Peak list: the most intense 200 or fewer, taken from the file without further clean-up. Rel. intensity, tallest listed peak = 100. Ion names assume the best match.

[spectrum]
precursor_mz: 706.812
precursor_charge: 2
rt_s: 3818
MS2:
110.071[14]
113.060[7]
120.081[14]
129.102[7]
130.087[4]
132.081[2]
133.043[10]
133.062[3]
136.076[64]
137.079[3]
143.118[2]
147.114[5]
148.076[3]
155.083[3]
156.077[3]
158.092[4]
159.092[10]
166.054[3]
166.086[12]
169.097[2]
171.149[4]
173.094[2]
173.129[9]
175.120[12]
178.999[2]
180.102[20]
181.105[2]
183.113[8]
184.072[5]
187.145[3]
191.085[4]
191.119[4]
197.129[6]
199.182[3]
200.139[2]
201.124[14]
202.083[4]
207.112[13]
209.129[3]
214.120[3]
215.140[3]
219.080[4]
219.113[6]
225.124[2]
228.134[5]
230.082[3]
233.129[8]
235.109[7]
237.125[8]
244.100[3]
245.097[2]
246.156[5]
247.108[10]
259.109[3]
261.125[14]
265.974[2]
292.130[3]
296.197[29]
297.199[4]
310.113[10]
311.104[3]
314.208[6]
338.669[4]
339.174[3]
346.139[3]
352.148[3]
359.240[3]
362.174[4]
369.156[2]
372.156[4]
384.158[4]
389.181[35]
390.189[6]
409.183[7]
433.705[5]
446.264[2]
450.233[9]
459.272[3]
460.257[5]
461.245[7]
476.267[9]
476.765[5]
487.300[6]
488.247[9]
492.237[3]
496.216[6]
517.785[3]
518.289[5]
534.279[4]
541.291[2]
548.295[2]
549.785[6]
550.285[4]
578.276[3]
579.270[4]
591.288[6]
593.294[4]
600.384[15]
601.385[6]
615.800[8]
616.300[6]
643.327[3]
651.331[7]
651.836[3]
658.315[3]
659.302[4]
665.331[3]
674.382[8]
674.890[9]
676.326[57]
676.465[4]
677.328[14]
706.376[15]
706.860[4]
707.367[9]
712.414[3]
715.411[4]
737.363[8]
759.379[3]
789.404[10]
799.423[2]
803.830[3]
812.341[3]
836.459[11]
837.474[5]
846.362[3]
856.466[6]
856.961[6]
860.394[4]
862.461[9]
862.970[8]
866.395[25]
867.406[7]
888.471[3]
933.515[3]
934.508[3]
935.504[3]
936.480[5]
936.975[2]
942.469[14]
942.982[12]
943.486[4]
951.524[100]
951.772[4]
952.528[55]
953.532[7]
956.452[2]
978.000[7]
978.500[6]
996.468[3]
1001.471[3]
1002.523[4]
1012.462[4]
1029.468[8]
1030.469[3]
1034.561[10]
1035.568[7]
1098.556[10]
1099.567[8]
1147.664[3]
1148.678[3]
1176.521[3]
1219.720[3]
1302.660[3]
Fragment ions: 166.086 -> y(1), 237.125 -> y(2), 384.158 -> y(3), 310.113 -> b(3), 409.183 -> b(4), 496.216 -> b(5), 737.363 -> b(7), 866.395 -> b(8), 433.705 -> b(8)++, 1029.468 -> b(9), 148.076 -> y(1)-H2O, 219.113 -> y(2)-H2O, 591.288 -> b(6)-H2O, 1001.471 -> a(9), 110.071 -> imm H, 120.081 -> imm F, 136.076 -> imm Y, 137.079 -> imm Y isotope, 867.406 -> b(8) isotope, 1030.469 -> b(9) isotope
Best match: DGHVSLQEYM(+15.99)AF (strong, 90%)
Modified residues: oxidation on M10 | Formula: C62H89N15O21S | Share of listed intensity explained: 17% | Protein's organism: Homo sapiens | Precursor neutral mass: 1411.609 Da | Specificity: one end was not made by the enzyme | Residues the ladder does not order: D1-H3, L6-Q7

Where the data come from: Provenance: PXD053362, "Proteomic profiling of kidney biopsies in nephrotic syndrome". Taxonomy: Homo sapiens. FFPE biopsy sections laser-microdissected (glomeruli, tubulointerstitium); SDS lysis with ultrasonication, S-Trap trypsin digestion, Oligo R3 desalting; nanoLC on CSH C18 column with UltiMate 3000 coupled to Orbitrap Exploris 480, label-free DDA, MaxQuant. Conditions of this sample: material: laser-microdissected kidney biopsy tissue (FFPE); clinical group: idiopathic nephrotic syndrome. The peptides result from digestion with trypsin. For these measurements the instrument was Orbitrap Exploris 480 and fragmentation was done by HCD.